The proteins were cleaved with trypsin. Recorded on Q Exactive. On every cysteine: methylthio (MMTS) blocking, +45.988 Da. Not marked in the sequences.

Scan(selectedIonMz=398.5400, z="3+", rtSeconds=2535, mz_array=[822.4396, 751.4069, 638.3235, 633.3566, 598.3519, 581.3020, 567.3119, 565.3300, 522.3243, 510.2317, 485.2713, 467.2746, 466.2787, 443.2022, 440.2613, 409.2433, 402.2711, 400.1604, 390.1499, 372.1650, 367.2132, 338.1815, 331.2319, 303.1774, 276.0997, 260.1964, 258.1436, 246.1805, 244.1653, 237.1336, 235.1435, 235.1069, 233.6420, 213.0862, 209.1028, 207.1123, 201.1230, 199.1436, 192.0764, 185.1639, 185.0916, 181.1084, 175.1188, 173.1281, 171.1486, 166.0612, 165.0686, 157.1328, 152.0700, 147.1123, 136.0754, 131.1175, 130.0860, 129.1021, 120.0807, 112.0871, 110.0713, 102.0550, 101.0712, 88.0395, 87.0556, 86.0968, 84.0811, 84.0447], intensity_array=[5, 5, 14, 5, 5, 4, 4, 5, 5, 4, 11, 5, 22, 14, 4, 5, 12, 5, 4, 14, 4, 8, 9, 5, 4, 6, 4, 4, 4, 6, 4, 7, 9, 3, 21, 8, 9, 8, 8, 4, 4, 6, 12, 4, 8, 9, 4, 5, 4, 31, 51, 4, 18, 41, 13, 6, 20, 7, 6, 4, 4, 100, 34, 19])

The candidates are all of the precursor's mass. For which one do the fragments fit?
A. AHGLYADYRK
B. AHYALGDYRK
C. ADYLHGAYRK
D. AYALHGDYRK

B. Matched b and y ions per candidate: 5 for A, 10 for B, 3 for C and 6 for D.

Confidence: secure
Ions assigned: 84.0811 imm. K-NH3, 86.0968 imm. L/I, 88.0395 imm. D, 110.0713 imm. H, 112.0871 imm. R-NH3, 129.1021 y1-H2O, 130.0860 y1-NH3, 136.0754 imm. Y, 147.1123 y1, 181.1084 a2, 207.1123 int. YA-CO, 209.1028 b2, 233.6420 y3(2+), 235.1069 int. YA, 372.1650 b3, 443.2022 b4, 466.2787 y3, 581.3020 y4, 638.3235 y5, 751.4069 y6, 822.4396 y7